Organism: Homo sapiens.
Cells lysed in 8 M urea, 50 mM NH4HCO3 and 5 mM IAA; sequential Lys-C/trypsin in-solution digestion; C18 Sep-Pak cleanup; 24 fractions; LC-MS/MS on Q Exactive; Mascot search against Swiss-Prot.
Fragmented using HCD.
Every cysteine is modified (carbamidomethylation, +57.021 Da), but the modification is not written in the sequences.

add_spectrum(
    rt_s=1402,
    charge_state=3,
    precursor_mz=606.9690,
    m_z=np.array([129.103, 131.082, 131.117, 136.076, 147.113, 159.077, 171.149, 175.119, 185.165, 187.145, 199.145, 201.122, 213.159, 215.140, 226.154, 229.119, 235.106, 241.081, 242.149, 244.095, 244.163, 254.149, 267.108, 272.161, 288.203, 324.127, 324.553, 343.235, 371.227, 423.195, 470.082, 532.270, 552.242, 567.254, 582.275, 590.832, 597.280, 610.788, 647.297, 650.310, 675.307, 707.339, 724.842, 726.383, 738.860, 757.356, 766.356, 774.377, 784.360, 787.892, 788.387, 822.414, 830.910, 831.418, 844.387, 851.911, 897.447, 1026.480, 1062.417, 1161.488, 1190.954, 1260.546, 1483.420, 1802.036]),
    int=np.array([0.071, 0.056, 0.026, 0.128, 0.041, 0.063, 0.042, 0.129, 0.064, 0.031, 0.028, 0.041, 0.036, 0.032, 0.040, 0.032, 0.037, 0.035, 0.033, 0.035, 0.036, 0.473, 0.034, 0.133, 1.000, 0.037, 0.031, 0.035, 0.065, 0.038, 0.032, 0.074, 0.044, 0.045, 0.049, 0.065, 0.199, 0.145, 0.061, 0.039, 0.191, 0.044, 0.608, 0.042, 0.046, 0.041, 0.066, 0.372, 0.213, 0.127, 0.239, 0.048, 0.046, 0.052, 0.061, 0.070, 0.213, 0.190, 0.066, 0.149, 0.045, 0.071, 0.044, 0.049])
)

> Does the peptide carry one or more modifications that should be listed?
None.

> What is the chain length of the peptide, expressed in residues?
16 residues in total.

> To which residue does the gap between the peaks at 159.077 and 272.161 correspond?
The difference is 113.084, which corresponds to leucine or isoleucine (L/I), residue mass 113.084.

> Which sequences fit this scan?
GTIVVEGHELHDEDIR (prob. 99%)

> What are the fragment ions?
131.082 is a2 | 159.077 is b2 | 171.149 is internal VV-CO | 175.119 is y1 | 185.165 is internal IV-CO | 187.145 is internal TI-CO | 199.145 is internal VV | 201.122 is internal VE-CO | 213.159 is internal IV | 215.140 is internal TI | 229.119 is internal VE | 244.163 is a3 | 254.149 is b3-H2O | 267.108 is internal HE | 272.161 is b3 | 288.203 is y2 | 324.127 is internal EGH | 343.235 is a4 | 371.227 is b4 | 423.195 is internal VEGH | 532.270 is y4 | 582.275 is y9++ | 610.788 is y10++ | 647.297 is y5 | 675.307 is y11++ | 724.842 is y12++ | 757.356 is b14-H2O++ | 766.356 is b14++ | 774.377 is y13++ | 784.360 is y6 | 822.414 is y14-NH3++ | 830.910 is y14++ | 831.418 is y14++ isotope | 897.447 is y7 | 1026.480 is y8

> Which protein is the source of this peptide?
Isoleucine--tRNA ligase, cytoplasmic (IARS1, P41252), residues 931 to 946.

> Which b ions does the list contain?
b2, b3, b4 and b14.

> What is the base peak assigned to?
The peak at m/z 288.203 belongs to y2, i.e. the last 2 residues (IR), charge 1+.